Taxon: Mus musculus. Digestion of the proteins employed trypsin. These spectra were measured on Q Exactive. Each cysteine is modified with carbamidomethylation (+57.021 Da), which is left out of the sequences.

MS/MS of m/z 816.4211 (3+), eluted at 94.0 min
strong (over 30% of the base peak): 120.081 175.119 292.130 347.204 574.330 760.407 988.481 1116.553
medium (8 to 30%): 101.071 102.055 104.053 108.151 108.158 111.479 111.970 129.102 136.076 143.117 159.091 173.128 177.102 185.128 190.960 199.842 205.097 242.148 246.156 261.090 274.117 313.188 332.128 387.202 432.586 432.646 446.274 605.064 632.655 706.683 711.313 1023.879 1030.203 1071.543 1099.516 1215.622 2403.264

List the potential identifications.
GFSILQAIMEAAVQNNWQVTAR - very high

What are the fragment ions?
101.071  Imm-Q
102.055  Imm-E
104.053  Imm-M
120.081  Imm-F
159.091  Imm-W
175.119  y(1)
177.102  a(2)
185.128  int(AI)
205.097  b(2)
242.148  int(LQ)
246.156  y(2)
261.090  int(ME)
274.117  b(3)-H2O
292.130  b(3)
313.188  int(LQA)
332.128  int(MEA)
347.204  y(3)
387.202  b(4)-H2O
446.274  y(4)
574.330  y(5)
760.407  y(6)
1099.516  y(9)-NH3
1116.553  y(9)
1215.622  y(10)